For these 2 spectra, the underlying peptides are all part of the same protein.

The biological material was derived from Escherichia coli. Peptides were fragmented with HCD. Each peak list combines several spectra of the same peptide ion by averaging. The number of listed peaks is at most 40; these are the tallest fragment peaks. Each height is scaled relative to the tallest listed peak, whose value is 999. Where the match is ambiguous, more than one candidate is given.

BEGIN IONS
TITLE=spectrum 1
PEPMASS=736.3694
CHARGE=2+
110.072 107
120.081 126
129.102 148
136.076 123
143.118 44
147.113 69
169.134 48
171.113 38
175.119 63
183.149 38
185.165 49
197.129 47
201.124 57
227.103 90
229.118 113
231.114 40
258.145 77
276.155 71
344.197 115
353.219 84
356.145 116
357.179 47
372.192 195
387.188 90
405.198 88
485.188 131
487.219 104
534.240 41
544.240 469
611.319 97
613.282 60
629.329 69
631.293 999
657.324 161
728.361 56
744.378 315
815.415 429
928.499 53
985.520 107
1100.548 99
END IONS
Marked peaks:
* 120.081 = Imm-F
* 129.102 = y1-18
* 143.118 = int. GL-28
* 147.113 = y1
* 171.113 = int. GL
* 201.124 = int. ID-28
* 227.103 = int. PE
* 229.118 = int. ID
* 231.114 = a2
* 258.145 = y2-18
* 276.155 = y2
* 344.197 = a3
* 356.145 = int. PEE
* 357.179 = int. DGLA
* 372.192 = b3
* 387.188 = y3-18
* 405.198 = y3
* 485.188 = int. PEEE
* 487.219 = b4
* 534.240 = y4
* 544.240 = b5
* 613.282 = y5-18
* 629.329 = a6
* 631.293 = y5
* 657.324 = b6
* 728.361 = b7
* 744.378 = y6
* 815.415 = y7
* 928.499 = y8
* 985.520 = y9
* 1100.548 = y10
Candidate: Q[Gln->pyro-Glu]FIDGLALPEEEK (very strong)

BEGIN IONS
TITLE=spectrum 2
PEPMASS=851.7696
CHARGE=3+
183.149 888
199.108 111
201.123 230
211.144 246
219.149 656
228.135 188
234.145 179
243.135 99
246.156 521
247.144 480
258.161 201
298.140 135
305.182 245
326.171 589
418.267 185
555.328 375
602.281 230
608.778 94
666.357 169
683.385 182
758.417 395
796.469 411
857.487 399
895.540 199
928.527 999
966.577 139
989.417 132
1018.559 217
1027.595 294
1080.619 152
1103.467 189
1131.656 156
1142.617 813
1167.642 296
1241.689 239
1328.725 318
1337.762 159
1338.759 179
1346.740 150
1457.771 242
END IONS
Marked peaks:
* 183.149 = a2
* 201.123 = y4-17^2
* 211.144 = b2
* 228.135 = int. NL
* 234.145 = y2
* 305.182 = y3
* 326.171 = b3
* 418.267 = y4
* 555.328 = y5
* 602.281 = b5
* 666.357 = y6-17
* 683.385 = y6
* 796.469 = y7
* 895.540 = y8
* 966.577 = y9
* 989.417 = b9
* 1080.619 = y10
* 1103.467 = b10
* 1167.642 = y11
* 1337.762 = y13
* 1338.759 = y13 isotope
Candidate: PIDFENSEGNLGLSNAVLQHLASK (very strong)

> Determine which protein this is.
Adenylosuccinate lyase (purB, P0AB89).

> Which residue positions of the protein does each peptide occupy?
PIDFENSEGNLGLSNAVLQHLASK (304-327), QFIDGLALPEEEK (421-433).

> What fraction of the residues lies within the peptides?
They cover 8% of the protein, 37 of its 456 residues.